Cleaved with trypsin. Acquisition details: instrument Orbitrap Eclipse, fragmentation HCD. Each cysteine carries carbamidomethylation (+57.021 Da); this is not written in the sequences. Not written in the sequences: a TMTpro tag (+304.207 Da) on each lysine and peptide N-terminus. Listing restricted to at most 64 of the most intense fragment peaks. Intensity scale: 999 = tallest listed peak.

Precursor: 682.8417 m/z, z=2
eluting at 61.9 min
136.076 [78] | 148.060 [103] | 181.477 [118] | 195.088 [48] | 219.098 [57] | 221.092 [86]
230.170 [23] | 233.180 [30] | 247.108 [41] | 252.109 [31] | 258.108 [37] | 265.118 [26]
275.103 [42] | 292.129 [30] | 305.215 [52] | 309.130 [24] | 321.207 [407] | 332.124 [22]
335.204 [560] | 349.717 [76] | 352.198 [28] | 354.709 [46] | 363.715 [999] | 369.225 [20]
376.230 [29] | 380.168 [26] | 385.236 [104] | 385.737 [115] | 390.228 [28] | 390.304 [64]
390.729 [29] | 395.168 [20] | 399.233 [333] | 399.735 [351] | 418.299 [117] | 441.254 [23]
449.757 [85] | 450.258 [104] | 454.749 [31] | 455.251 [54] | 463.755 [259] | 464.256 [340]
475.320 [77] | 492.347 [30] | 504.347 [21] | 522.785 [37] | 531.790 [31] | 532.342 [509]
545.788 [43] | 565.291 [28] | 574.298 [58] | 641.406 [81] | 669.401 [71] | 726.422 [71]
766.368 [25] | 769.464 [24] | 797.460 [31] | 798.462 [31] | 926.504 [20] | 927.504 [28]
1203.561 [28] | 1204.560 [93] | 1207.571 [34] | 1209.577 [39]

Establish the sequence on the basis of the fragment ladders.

A neutral mass of 1363.669 Da follows from the precursor at m/z 682.8417 with charge 2+.

b-ion ladder, read starting at the N-terminus, from a single proton (1.007):
b1 418.299: +417.292 = L/I with the terminal +304.21
b2 475.320: +57.021 = G
b3 532.342: +57.022 = G
b4 669.401: +137.059 = H
b5 726.422: +57.021 = G
b6 797.460: +71.038 = A
b7 926.504: +129.044 = E
End of the b ladder to MH+ - H2O: 420.16 = a gap, not read here

That gives LGGHGAE{420.16}; these steps do not settle the rest. Any L could be I.

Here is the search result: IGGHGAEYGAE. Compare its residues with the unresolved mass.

Gap 420.16 -> YGAE (420.164)
The whole peptide comes to 1363.669 Da, against 1363.669 measured.

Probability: 0.99
Ion assignments:
y1	148.060
y2	219.098
b1	418.299
b2	475.320
b3	532.342
b4	669.401
b5	726.422
b5++	363.715
b6	797.460
b6++	399.233
b7	926.504
b7++	463.755
y3-H2O	258.108
b5-H2O++	354.709
b6-H2O++	390.228
b7-H2O++	454.749
a1	390.304
a3	504.347
a4	641.406
a6	769.464
int. GH	195.088
int. YG	221.092
int. GGH	252.109
int. YGA	292.129
int. GGHG	309.130
int. HGAE	395.168
immonium Y	136.076
whole tag	305.215
b6 M+1	798.462